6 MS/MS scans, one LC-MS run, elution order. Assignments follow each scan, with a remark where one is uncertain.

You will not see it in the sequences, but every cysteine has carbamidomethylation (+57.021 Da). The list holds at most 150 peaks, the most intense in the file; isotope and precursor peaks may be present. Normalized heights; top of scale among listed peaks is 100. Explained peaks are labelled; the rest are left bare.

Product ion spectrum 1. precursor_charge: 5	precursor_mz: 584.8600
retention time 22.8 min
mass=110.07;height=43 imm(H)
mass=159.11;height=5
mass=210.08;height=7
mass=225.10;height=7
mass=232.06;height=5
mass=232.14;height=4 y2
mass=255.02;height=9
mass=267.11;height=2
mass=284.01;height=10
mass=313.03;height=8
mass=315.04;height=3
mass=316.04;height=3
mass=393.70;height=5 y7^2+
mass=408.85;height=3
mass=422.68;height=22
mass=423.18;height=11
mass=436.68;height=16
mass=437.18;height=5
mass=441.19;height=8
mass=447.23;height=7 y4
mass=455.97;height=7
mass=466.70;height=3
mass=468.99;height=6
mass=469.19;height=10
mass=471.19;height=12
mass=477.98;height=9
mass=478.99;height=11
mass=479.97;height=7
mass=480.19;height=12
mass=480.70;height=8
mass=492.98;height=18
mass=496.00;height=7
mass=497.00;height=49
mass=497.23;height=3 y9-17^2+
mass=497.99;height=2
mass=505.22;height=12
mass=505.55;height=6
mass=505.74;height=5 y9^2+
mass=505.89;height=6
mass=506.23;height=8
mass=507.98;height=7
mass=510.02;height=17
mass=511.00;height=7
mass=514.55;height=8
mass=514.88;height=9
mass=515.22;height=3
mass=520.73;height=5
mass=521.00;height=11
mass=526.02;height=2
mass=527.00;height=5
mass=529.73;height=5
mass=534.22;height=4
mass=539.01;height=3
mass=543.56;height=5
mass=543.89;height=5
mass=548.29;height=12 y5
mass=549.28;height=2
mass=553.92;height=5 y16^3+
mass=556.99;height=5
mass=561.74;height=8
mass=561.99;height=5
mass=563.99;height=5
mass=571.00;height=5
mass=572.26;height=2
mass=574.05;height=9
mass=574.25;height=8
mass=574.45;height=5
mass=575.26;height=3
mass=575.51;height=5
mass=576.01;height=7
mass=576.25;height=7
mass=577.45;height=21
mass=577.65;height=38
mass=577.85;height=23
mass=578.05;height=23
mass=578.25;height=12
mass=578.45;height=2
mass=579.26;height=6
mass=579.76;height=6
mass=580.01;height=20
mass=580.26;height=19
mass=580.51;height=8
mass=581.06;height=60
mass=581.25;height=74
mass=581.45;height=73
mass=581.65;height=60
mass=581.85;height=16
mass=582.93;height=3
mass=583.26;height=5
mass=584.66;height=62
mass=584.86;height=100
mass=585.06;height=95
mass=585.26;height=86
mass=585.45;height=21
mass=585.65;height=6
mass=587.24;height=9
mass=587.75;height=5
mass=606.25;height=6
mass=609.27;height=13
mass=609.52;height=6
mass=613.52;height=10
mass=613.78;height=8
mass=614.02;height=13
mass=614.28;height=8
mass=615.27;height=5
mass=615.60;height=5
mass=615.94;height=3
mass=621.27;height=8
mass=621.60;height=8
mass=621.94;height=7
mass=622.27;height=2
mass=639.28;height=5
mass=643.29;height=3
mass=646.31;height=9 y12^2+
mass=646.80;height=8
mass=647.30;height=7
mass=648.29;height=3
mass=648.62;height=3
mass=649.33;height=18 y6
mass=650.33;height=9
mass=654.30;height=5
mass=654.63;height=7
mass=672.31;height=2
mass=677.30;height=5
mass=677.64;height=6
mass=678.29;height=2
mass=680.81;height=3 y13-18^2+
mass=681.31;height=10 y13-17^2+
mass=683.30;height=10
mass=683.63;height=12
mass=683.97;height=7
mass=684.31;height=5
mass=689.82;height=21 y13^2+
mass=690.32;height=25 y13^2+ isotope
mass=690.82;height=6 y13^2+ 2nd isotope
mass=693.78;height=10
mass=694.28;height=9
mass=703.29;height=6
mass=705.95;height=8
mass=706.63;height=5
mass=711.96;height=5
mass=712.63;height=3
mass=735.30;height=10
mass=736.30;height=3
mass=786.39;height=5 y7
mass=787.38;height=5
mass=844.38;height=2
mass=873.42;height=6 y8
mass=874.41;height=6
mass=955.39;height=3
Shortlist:
- QGSHHEQSVNRSGHSGSHHSHTTSQGR isolated at M+1 (speculative)
- Q[Deamidated]GSHHEQSVNRSGHSGSHHSHTTSQGR (speculative)
- QGSHHEQSVN[Deamidated]RSGHSGSHHSHTTSQGR (speculative)
- QGSHHEQ[Deamidated]SVNRSGHSGSHHSHTTSQGR (speculative)

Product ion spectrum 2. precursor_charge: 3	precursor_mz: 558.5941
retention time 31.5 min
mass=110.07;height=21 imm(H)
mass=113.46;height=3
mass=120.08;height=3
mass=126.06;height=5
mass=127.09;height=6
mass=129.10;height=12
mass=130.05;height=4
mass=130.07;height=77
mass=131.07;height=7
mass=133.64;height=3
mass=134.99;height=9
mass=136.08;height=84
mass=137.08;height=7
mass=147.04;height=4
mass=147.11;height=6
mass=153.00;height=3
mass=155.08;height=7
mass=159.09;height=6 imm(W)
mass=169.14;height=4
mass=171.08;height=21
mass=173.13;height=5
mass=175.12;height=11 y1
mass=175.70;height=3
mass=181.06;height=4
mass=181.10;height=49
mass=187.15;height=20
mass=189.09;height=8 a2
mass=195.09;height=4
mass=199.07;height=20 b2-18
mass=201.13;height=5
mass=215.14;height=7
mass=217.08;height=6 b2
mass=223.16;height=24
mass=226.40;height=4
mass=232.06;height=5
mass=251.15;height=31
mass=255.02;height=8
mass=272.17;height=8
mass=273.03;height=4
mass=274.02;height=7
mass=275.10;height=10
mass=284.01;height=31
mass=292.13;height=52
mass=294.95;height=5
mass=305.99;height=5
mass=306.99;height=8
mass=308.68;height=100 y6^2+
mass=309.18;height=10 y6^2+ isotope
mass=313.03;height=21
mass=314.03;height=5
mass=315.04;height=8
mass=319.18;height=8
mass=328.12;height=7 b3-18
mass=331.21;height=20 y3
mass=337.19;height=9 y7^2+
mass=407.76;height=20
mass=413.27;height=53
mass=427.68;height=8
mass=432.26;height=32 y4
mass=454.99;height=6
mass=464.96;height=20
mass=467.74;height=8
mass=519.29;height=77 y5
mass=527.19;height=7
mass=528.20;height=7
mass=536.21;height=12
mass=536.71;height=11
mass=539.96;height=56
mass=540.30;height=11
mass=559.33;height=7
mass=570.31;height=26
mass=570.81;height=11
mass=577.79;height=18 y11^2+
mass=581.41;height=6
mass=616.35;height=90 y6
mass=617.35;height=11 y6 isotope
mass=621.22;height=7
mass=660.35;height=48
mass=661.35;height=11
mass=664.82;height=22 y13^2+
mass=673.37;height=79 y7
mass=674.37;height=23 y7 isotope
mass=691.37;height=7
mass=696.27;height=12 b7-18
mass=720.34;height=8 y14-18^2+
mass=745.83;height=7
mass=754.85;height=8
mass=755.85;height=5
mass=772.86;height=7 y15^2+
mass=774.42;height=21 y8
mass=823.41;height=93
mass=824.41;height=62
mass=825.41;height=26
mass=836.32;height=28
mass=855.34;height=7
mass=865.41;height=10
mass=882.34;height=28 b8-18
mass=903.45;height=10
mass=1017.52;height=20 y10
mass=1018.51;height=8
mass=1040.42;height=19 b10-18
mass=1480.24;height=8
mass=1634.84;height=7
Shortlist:
- Q[Deamidated]SESSHGWTGPSTGVR (firm)
Calculated mass: 1672.7441 Da

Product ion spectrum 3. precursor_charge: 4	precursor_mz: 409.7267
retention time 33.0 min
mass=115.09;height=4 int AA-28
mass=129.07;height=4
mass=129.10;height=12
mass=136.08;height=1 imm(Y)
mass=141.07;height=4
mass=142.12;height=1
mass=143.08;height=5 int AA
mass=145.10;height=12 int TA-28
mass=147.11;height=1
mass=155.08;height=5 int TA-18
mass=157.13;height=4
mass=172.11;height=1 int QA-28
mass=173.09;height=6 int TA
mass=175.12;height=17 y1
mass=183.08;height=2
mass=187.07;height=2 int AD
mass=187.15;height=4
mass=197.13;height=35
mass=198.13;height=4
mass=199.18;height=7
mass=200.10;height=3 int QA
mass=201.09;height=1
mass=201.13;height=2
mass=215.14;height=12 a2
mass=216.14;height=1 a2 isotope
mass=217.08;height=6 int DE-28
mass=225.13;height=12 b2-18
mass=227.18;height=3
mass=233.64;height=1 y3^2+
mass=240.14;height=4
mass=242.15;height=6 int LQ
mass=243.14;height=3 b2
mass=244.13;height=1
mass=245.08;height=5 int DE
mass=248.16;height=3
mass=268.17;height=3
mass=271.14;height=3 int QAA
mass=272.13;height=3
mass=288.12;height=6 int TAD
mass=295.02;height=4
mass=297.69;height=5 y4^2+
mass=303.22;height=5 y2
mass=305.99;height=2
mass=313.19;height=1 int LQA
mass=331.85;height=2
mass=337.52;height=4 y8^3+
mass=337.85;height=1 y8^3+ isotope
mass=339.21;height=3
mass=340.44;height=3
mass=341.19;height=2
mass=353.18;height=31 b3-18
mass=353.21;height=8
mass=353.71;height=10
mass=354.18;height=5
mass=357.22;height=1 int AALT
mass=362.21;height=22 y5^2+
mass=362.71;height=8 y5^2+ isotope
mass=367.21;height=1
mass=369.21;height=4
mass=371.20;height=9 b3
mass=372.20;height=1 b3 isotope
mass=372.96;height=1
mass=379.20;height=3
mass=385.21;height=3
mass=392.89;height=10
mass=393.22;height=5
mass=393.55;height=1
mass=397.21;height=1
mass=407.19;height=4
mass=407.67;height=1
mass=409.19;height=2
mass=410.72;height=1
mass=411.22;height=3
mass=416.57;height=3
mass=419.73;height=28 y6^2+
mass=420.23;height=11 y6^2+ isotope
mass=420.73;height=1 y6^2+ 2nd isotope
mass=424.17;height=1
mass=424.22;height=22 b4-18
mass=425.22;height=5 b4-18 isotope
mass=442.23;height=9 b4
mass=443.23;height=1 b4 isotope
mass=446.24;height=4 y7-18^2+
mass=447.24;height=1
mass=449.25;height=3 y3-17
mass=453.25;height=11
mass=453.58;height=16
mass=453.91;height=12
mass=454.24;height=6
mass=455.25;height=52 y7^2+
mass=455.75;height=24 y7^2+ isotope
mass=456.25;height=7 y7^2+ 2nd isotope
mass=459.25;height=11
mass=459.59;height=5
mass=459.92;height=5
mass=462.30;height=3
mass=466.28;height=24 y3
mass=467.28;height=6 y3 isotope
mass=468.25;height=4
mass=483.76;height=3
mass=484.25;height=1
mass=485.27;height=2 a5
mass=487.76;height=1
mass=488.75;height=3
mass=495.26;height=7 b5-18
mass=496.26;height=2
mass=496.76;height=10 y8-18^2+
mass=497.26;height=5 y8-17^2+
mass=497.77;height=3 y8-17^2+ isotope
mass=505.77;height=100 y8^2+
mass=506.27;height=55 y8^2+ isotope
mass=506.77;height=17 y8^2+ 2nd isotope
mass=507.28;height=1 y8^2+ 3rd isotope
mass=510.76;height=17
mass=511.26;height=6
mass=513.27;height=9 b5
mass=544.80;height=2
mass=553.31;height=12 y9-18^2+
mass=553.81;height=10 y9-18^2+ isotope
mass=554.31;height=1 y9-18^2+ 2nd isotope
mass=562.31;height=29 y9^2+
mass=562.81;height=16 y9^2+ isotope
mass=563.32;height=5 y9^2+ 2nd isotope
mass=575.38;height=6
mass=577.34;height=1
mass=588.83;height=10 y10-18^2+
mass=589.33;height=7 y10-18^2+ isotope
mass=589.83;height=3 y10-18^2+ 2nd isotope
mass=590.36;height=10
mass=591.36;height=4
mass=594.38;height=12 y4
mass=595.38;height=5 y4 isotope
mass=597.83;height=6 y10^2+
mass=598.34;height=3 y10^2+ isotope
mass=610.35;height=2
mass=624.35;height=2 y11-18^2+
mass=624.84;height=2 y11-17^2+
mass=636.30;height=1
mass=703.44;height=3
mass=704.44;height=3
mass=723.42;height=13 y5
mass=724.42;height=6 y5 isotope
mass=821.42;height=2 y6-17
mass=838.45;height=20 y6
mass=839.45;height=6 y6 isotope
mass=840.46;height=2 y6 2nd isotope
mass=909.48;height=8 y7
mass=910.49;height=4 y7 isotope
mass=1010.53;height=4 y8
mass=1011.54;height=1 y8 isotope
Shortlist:
- ELQAALTADEKYKR (firm)
Calculated mass: 1634.8628 Da

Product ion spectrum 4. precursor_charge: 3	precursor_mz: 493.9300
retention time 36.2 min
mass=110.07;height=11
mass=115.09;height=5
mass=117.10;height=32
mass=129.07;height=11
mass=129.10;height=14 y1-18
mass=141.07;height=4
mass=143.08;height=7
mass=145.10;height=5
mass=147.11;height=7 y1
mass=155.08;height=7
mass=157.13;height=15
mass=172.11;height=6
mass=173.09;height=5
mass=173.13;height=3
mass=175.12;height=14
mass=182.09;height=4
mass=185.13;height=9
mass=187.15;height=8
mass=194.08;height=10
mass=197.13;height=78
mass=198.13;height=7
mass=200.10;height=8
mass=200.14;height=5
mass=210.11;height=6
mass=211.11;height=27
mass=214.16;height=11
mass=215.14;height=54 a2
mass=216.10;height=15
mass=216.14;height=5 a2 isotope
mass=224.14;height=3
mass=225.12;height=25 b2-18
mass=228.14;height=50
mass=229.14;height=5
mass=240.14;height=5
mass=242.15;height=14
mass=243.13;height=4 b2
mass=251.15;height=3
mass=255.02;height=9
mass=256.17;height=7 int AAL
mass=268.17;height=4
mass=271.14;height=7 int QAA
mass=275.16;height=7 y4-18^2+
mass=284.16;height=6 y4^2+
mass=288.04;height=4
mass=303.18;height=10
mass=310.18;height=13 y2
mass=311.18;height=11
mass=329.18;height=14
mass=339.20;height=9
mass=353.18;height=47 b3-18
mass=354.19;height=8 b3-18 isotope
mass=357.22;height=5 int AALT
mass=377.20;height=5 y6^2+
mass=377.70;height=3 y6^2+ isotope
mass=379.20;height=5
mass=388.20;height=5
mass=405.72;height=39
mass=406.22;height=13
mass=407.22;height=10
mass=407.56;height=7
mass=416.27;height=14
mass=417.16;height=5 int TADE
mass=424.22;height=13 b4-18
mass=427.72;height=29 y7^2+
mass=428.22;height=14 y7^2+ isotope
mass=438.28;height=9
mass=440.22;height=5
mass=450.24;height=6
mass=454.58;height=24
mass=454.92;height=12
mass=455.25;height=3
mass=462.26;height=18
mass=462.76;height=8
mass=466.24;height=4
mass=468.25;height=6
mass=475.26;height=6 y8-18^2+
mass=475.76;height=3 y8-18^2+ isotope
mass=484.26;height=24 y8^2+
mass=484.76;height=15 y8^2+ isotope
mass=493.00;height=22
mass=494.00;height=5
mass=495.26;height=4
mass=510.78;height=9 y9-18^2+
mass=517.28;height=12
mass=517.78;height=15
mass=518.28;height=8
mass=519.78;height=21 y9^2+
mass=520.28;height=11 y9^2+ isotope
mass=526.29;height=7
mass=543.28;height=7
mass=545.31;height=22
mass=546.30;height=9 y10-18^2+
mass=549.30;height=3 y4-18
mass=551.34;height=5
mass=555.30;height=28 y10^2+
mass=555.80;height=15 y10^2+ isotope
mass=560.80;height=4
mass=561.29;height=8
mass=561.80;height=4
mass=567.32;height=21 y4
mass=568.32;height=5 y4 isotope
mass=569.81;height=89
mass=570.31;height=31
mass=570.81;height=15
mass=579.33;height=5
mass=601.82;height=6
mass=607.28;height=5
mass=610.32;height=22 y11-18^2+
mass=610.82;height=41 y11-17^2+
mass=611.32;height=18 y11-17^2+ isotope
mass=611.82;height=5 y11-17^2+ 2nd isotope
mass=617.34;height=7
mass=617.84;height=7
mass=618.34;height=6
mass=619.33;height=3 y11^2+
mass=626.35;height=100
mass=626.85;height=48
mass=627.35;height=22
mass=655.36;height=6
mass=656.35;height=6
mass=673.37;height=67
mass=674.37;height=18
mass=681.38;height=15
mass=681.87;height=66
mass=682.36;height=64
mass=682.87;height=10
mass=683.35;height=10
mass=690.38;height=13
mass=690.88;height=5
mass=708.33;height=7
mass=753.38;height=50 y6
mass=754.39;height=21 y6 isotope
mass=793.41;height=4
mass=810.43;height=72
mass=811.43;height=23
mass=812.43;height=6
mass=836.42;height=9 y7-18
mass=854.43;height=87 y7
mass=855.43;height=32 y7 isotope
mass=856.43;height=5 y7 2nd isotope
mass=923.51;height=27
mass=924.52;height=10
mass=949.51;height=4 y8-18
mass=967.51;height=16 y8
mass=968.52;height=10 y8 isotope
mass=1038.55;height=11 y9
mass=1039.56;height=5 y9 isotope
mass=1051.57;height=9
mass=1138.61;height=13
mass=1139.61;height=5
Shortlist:
- ELQAALTADEKYK (firm)
Calculated mass: 1478.7617 Da

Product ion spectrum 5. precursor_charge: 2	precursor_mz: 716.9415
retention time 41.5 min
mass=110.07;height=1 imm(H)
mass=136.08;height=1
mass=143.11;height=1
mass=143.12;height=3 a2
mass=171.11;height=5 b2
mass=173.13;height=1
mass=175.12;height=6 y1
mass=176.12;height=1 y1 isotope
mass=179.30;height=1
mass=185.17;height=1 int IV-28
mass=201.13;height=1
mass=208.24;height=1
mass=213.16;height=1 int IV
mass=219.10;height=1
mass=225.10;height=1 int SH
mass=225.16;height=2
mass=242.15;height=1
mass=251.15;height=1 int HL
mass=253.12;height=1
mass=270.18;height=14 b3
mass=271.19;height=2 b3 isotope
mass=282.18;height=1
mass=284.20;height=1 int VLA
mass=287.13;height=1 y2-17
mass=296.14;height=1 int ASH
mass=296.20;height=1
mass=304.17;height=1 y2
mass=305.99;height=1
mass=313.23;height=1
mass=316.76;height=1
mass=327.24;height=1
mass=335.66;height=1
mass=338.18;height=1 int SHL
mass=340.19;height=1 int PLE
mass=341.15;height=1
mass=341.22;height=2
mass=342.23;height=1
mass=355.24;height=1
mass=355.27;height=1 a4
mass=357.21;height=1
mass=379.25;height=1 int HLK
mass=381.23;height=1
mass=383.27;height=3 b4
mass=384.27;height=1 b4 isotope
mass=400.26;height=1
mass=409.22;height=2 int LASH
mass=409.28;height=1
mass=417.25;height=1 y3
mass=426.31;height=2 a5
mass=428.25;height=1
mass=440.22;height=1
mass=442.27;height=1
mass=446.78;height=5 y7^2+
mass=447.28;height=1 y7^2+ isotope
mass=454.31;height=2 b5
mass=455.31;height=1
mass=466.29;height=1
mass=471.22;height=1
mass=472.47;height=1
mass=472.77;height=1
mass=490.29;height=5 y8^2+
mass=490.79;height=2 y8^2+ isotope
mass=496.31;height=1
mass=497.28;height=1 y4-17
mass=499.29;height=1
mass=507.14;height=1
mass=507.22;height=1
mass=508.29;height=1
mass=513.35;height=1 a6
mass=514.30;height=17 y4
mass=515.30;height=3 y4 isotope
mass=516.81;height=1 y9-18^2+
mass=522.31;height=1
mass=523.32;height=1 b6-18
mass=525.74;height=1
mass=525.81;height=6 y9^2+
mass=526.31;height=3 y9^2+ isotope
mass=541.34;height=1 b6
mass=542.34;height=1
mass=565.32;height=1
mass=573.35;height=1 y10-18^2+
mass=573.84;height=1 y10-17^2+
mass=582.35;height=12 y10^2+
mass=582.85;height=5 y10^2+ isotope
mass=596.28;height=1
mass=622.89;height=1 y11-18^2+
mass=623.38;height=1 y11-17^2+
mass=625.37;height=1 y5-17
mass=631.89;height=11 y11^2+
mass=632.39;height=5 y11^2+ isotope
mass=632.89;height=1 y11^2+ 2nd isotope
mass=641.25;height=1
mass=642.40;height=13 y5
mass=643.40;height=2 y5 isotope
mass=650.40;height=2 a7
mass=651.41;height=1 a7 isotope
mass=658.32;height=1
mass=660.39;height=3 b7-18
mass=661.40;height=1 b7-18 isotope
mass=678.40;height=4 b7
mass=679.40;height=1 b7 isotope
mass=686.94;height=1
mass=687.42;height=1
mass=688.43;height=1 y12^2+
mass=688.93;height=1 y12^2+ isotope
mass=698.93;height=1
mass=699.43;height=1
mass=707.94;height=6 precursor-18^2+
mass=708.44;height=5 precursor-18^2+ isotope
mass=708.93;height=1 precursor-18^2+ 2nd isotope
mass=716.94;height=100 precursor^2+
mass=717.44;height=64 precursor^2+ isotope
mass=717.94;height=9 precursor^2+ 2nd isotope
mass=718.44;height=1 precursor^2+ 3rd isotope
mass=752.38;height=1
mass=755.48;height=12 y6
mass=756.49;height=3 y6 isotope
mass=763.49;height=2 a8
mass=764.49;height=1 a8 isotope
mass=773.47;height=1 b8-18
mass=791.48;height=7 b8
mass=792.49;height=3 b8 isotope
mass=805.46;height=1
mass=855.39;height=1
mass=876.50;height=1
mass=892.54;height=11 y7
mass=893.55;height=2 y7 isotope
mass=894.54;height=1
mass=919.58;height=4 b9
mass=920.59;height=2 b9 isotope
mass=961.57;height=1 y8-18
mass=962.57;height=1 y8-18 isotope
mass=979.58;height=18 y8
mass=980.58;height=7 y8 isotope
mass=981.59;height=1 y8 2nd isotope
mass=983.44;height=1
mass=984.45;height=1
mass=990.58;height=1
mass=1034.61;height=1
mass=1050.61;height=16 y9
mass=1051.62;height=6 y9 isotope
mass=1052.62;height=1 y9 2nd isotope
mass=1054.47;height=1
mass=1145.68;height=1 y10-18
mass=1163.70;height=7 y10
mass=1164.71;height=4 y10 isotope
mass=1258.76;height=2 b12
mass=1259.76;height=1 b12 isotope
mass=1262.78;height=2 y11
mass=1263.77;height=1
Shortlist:
- GIVLASHLKPLER (firm)
Calculated mass: 1431.8562 Da

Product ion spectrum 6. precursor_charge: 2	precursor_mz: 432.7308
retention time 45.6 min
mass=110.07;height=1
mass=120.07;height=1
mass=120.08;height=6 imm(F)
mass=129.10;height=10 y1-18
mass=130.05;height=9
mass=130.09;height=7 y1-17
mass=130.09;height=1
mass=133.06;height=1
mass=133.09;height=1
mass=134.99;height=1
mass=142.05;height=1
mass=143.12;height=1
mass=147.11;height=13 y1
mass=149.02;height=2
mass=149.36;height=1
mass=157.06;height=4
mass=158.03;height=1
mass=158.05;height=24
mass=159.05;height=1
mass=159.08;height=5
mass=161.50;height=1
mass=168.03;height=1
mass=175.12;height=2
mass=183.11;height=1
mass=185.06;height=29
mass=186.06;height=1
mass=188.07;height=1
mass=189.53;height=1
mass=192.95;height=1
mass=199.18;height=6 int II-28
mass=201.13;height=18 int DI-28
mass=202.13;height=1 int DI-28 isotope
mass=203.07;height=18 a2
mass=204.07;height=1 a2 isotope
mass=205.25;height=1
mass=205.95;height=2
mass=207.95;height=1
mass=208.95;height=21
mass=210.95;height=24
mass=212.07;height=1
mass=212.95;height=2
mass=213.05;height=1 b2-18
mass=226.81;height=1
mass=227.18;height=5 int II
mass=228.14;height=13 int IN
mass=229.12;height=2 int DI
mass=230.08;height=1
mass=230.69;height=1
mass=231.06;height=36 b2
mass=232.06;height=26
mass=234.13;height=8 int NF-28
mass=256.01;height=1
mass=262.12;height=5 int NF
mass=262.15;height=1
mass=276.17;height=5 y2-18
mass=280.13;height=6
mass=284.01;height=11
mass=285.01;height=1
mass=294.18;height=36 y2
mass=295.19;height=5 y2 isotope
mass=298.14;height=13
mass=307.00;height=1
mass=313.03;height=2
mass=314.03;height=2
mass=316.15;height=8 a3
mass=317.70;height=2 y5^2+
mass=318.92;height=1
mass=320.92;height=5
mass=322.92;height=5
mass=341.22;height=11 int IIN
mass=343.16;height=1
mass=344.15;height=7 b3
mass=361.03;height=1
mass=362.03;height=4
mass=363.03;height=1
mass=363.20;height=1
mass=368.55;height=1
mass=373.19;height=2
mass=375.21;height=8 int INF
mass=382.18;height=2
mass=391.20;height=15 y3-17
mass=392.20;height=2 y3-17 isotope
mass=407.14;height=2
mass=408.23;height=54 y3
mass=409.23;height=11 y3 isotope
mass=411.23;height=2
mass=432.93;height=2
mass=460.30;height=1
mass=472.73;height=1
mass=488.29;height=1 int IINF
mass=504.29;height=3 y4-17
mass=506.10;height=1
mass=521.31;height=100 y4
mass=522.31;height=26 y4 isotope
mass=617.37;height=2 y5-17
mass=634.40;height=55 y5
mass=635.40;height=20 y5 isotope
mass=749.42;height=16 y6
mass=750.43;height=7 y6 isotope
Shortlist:
- N[Deamidated]DIINFK (firm)
Calculated mass: 863.4389 Da

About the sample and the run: Organism of origin: Homo sapiens. Protease for the digest: trypsin. Fragmentation | HCD.